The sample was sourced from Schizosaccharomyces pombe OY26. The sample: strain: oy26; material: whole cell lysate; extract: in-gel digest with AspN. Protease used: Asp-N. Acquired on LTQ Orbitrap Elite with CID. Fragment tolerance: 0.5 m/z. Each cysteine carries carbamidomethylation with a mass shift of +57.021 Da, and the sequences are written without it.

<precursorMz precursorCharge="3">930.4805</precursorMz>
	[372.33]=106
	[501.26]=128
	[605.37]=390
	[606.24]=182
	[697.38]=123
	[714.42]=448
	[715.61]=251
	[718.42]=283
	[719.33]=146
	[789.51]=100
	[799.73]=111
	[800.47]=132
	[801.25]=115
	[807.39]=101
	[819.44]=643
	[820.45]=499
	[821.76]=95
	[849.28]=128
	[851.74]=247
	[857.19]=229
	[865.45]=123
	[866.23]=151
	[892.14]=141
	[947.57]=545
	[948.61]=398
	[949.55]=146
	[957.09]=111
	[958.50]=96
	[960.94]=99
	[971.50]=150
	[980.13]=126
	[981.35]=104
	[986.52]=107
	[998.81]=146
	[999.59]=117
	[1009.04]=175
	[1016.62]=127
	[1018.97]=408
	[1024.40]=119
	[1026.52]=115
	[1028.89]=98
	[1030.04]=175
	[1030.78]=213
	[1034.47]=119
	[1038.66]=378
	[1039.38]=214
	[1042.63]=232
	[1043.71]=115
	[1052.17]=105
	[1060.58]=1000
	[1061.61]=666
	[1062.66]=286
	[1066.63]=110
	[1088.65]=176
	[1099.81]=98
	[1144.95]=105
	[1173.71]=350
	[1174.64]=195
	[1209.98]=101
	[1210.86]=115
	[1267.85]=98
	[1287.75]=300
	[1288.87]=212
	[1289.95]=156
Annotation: 1060.58 y9, 1061.61 y9 13C, 819.44 y7, 947.57 y8, 714.42 b6, 948.61 y8 13C, 605.37 y5, 1038.66 y18++, 1173.71 y10, 1287.75 y11, 718.42 y6, 715.61 b6 13C, 1042.63 b9 or y9-H2O, 1288.87 y11 13C, 1174.64 y10 13C, 606.24 y5 13C, 971.50 b8, 719.33 y6 13C, 501.26 b4, 865.45 b15++ or y15-H2O++, 697.38 b6-NH3, 372.33 b3, 1209.98 y21++
Candidates:
1. (+42.01)-SLEENVKEAKNAFNILQTLSVEDR (0.99)
Molecular formula: C120H197N33O43; Neutral mass: 2788.420 Da; Residues whose order the peaks leave open: S1-E3, N5-V6, K7-E8, A9-F13, S20-R24